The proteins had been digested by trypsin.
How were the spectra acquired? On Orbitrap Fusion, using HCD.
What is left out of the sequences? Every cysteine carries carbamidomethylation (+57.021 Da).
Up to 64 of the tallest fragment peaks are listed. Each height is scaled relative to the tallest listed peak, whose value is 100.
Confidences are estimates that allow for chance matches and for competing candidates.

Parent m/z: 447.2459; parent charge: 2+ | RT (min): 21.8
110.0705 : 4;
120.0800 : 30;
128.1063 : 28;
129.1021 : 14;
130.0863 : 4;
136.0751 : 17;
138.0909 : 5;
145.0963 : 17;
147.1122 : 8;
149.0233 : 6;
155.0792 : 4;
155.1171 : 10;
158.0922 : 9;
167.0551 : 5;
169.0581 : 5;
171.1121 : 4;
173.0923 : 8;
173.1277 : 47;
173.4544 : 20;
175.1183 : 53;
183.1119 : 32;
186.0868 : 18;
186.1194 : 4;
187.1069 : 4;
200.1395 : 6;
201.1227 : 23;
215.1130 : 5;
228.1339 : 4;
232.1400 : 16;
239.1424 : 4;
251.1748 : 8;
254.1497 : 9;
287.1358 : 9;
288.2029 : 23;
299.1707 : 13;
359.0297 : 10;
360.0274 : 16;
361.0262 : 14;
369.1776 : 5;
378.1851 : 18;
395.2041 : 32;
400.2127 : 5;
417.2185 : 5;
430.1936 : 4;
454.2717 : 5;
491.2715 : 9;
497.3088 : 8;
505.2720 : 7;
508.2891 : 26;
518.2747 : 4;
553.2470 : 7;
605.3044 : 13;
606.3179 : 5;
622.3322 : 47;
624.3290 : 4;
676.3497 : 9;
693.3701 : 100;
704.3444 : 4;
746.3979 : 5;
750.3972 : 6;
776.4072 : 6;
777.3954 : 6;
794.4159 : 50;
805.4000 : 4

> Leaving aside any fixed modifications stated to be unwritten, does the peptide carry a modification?
Negative.

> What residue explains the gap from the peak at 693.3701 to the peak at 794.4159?
The two peaks differ by 101.0458; this matches threonine (T), residue mass 101.0477.

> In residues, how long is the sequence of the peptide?
Peptide length = 8 residues.

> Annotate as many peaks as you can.
175.1183,y1 +R
232.1400,y2 +G
395.2041,y3 +Y
508.2891,y4 +L
622.3322,y5 +N
693.3701,y6 +A
794.4159,y7 +T
201.1227,b2 +VT
158.0922,y1-NH3
215.1130,y2-NH3
605.3044,y5-NH3
676.3497,y6-NH3
776.4072,y7-H2O
777.3954,y7-NH3
183.1119,b2-H2O
254.1497,b3-H2O
369.1776,b4-NH3
173.1277,a2
145.0963,int TA-CO
173.0923,int TA
186.0868,int AN
200.1395,int NL-CO
228.1339,int NL
287.1358,int TAN
299.1707,int ANL
136.0751,imm(Y)

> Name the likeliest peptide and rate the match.
  VTANLYGR [0.99]